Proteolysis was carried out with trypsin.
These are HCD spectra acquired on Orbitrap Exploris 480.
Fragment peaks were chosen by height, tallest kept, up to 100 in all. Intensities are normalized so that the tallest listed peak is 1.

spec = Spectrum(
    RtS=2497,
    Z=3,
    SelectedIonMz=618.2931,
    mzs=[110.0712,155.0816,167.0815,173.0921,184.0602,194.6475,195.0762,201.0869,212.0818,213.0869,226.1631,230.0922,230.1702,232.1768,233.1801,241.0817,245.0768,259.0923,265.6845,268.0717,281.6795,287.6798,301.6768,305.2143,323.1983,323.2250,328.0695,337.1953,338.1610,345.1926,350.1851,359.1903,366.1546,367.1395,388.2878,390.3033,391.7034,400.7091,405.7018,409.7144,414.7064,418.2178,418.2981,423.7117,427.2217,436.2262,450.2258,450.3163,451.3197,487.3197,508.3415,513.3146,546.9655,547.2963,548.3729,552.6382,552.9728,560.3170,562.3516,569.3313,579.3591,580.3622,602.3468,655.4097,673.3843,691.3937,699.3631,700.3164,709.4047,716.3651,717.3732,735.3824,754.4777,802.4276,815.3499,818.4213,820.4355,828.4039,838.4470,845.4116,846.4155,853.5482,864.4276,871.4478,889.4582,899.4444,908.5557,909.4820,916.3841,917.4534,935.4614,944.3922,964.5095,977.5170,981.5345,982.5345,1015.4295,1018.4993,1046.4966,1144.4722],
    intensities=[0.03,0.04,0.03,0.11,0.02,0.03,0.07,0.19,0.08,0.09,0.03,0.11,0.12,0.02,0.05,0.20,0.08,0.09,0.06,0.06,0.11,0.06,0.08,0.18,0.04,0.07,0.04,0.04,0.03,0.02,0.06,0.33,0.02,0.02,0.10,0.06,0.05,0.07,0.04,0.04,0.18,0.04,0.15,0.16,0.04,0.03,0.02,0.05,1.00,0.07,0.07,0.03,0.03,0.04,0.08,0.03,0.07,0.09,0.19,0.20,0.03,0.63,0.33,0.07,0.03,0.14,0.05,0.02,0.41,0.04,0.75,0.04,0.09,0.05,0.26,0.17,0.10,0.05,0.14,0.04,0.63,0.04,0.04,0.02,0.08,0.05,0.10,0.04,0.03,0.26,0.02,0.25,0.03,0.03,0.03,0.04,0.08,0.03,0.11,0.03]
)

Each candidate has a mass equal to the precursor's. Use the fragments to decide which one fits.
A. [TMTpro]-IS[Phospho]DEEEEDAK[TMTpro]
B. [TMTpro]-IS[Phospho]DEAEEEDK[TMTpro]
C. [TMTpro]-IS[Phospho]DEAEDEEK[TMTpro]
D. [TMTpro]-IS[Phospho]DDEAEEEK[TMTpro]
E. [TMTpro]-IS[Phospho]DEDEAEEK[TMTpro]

Choice D ([TMTpro]-IS[Phospho]DDEAEEEK[TMTpro]).

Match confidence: 0.99
What each peak is: 451.3197 (y1); 226.1631 (y1^2); 580.3622 (y2); 709.4047 (y3); 838.4470 (y4); 909.4820 (y5); 418.2981 (b1); 700.3164 (b3); 815.3499 (b4); 944.3922 (b5); 1015.4295 (b6); 1144.4722 (b7); 562.3516 (y2-H2O); 281.6795 (y2-H2O^2); 691.3937 (y3-H2O); 820.4355 (y4-H2O); 487.3197 (b2-H3PO4); 602.3468 (b3-H3PO4); 717.3732 (b4-H3PO4); 846.4155 (b5-H3PO4); 917.4534 (b6-H3PO4); 1046.4966 (b7-H3PO4); 390.3033 (a1); 173.0921 (int. EA-CO); 201.0869 (int. EA); 241.0817 (int. EE-H2O); 245.0768 (int. DE); 259.0923 (int. EE); 305.2143 (tag ion)